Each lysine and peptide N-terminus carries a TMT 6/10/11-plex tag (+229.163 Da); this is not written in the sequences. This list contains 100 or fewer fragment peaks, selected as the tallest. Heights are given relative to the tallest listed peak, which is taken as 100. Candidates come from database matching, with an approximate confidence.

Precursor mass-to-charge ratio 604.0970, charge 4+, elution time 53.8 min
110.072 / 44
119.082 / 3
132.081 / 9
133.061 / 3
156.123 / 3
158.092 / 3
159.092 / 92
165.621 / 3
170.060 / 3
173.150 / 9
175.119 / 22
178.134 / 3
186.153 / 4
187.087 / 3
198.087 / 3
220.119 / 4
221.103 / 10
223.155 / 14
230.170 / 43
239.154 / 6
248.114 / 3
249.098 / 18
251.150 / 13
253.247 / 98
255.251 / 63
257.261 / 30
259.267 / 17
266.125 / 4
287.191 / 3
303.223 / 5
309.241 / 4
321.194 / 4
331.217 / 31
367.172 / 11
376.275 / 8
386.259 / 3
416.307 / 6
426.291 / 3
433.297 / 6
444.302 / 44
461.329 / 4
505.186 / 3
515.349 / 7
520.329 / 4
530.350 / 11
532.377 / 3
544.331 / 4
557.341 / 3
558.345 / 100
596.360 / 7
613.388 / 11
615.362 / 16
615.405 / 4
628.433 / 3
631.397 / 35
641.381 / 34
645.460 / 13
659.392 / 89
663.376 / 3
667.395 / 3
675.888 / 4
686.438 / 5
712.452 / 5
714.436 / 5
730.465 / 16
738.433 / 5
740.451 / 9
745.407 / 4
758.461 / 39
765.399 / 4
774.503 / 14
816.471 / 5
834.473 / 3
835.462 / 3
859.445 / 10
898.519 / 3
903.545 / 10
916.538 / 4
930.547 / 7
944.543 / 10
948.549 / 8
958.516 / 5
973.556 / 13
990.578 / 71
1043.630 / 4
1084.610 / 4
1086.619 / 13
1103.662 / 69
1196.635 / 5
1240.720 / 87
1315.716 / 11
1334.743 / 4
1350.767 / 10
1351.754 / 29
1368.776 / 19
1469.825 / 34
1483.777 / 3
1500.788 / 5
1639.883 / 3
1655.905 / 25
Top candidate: TLNTVWTQHLSEEIKR
Conf.: near certain, 99%
PTMs: only the fixed ones; Formula: C102[13C]8H179N27[15N]2O31; Monoisotopic mass: 2412.3531 Da; Error: +2.4 ppm; Backbone bonds with an ion: 15 of 15; Protein match: 60S ribosomal protein L3 (KIW84_065169, A0A9D4WFY5); Protein's organism: Pisum sativum; Neutral mass: 2412.359 Da; Order not fixed by the main ion series: none
Peaks accounted for: 110.072 [immonium H] | 158.092 [y_1-NH3] | 159.092 [immonium W] | 175.119 [y_1] | 223.155 [internal HL-CO] | 230.170 [cleaved tag] | 251.150 [internal HL] | 266.125 [internal QH] | 303.223 [a_1] | 331.217 [b_1] | 367.172 [internal TQH] | 416.307 [a_2] | 426.291 [b_2-H2O] | 444.302 [b_2] | 515.349 [y_2-NH3] | 530.350 [a_3] | 532.377 [y_2] | 558.345 [b_3] | 628.433 [y_3-NH3] | 631.397 [a_4] | 641.381 [b_4-H2O] | 645.460 [y_3] | 659.392 [b_4] | 675.888 [y_9-H2O++] | 730.465 [a_5] | 740.451 [b_5-H2O] | 758.461 [b_5] | 774.503 [y_4] | 903.545 [y_5] | 916.538 [a_6] | 944.543 [b_6] | 973.556 [y_6-NH3] | 990.578 [y_6] | 1103.662 [y_7] | 1240.720 [y_8] | 1350.767 [y_9-H2O] | 1351.754 [y_9-NH3] | 1368.776 [y_9] | 1469.825 [y_10] | 1655.905 [y_11]

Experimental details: Taxon: Lathyrus oleraceus subsp. oleraceus. Conditions of this sample: material: seed protein isolate. The protease used was trypsin. Spectra from Q Exactive.